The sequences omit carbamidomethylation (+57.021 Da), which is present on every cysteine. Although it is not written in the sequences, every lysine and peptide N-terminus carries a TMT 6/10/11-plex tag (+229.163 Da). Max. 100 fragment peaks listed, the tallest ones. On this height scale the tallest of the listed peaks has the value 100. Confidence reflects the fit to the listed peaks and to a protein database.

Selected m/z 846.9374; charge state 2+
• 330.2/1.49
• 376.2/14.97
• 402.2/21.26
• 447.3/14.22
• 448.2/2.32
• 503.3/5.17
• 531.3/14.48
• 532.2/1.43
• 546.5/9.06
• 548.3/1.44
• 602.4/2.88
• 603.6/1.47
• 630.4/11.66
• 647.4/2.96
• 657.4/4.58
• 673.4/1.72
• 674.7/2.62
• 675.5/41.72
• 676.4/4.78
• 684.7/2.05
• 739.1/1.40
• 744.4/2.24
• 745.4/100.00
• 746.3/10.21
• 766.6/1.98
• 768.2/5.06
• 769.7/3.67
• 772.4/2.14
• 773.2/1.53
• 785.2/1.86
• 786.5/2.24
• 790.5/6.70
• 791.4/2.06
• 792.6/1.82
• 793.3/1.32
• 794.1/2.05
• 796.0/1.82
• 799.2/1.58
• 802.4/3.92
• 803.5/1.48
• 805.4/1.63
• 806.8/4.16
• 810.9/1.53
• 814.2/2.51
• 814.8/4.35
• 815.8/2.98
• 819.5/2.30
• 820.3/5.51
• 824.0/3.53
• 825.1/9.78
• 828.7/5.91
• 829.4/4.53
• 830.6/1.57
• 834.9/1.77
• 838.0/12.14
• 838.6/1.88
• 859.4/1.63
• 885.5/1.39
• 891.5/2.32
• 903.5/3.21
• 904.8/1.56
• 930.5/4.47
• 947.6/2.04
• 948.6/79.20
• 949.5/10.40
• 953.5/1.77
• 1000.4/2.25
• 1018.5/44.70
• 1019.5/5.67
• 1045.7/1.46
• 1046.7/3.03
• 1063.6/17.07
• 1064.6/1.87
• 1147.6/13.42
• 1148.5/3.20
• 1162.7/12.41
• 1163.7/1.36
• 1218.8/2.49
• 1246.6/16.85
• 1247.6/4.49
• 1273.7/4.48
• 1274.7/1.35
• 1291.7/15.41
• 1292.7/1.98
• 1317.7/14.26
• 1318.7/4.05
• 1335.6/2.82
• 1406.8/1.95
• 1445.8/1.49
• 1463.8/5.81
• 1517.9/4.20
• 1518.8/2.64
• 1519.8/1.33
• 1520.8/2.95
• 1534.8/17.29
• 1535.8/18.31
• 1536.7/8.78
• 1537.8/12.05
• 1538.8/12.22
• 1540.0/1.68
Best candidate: GDEVDGTDEVAK [99%]
Modified residues: only the fixed ones | Molecular formula: C65[13C]8H119N15[15N]2O28 | Precursor mass error: -1.0 ppm | Explained intensity: 73% | Protein match: Poly [ADP-ribose] polymerase 1 (Parp1, P11103) | Residues: 210-221 | Taxon: Mus musculus | Stretches of unproven order: G1-D2
Assigned peaks: y1 = 376.2; y2 = 447.3; y3 = 546.5; y4 = 675.5; y5 = 790.5; y6 = 891.5; y7 = 948.6; y8 = 1063.6; y9 = 1162.7; y10 = 1291.7; b2 = 402.2; b3 = 531.3; b4 = 630.4; b5 = 745.4; b6 = 802.4; b7 = 903.5; b8 = 1018.5; b9 = 1147.6; b10 = 1246.6; b11 = 1317.7; y4-H2O = 657.4; y5-H2O = 772.4; y7-H2O = 930.5; y10-H2O = 1273.7; b8-H2O = 1000.4; a3 = 503.3; a4 = 602.4; parent-H2O²⁺ = 838.0; y2+i = 448.2; b3+i = 532.2; y4+i = 676.4; b5+i = 746.3; y5+i = 791.4; b6+i = 803.5; y7+i = 949.5; b8+i = 1019.5; y8+i = 1064.6; b9+i = 1148.5; y9+i = 1163.7; b10+i = 1247.6; y10+i = 1292.7; b11+i = 1318.7

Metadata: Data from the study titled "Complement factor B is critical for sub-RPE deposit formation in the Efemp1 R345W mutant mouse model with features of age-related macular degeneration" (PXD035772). Species: Mus musculus. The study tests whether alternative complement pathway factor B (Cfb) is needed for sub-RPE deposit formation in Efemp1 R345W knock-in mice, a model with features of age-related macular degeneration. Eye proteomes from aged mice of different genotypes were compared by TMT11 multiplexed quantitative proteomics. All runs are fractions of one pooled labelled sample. Digest: trypsin. Spectra from Orbitrap Fusion Lumos, fragmentation method CID. Low-resolution MS/MS; allow 0.5 m/z on fragment masses.